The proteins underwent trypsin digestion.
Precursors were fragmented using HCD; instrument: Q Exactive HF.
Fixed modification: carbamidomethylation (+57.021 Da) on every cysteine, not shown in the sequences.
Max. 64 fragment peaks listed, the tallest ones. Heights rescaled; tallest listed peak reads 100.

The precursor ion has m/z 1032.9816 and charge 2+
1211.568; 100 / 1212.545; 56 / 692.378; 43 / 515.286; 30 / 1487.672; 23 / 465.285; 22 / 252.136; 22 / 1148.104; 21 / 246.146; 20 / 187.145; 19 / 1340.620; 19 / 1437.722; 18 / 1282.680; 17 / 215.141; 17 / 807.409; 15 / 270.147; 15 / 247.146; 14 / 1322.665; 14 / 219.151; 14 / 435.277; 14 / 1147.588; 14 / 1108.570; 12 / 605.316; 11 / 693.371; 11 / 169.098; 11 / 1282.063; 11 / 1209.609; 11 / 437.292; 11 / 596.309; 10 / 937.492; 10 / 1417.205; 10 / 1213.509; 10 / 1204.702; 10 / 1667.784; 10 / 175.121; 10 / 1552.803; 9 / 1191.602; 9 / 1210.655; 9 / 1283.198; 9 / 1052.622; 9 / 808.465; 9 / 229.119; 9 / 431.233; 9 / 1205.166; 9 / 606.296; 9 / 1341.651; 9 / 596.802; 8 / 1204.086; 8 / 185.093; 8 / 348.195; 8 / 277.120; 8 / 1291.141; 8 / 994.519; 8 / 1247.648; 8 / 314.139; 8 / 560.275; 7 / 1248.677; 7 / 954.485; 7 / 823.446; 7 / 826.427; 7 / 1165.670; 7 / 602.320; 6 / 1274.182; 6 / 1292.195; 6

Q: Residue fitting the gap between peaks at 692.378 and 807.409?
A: Difference 115.031, in line with aspartate (D) (residue mass 115.027).

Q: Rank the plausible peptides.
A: FVTTEFEPCFDAADFIR - 0.99

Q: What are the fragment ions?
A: y1 at 175.121, a2 at 219.151, b2 at 247.146, b3 at 348.195, b4-18 at 431.233, y3 at 435.277, b5-18 at 560.275, y10^2 at 606.296, y6 at 692.378, y7 at 807.409, y8 at 954.485, y10 at 1211.568, y11 at 1340.620, y12 at 1487.672

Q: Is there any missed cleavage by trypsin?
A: No missed sites.

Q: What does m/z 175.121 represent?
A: m/z 175.121 is assigned as y1, that is, the last residue (R), charge 1+.